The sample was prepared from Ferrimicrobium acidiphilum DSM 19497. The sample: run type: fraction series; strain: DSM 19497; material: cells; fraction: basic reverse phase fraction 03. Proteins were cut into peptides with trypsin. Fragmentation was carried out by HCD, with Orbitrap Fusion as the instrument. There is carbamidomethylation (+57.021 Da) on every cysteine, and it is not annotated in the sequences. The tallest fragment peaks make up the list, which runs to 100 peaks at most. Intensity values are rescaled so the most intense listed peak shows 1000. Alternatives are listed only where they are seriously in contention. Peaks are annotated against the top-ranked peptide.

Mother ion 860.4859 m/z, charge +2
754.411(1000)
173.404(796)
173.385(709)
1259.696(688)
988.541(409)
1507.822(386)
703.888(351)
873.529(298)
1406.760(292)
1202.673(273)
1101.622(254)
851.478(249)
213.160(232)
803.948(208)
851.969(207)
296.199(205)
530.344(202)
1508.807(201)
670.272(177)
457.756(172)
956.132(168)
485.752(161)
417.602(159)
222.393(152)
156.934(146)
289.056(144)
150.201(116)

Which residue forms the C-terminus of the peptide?
Lysine, K.

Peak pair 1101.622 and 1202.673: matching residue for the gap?
Measured gap 101.051 versus residue mass 101.048: a match to threonine (T).

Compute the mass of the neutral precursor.
Applying (m/z − 1.00728) × 2 yields 1718.957 Da.

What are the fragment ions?
530.344 is y4, 873.529 is y7, 988.541 is y8, 1101.622 is y9, 1202.673 is y10, 1259.696 is y11, 1406.760 is y12, 703.888 is y12++, 1507.822 is y13, 754.411 is y13++, 803.948 is y14++, 213.160 is b2, 296.199 is b3-H2O, 851.478 is prec-H2O++, 851.969 is prec-NH3++

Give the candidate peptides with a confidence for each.
IVTFGTLDTLENLRK - almost certain

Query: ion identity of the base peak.
Peak m/z 754.411 -> y13++: the last 13 residues (TFGTLDTLENLRK), charge 2+.

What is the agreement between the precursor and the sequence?
Error +0.3 ppm vs. calculated m/z 860.4856.

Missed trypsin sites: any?
1 (after R14).

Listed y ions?
y4, y7, y8, y9, y10, y11, y12, y13 and y14.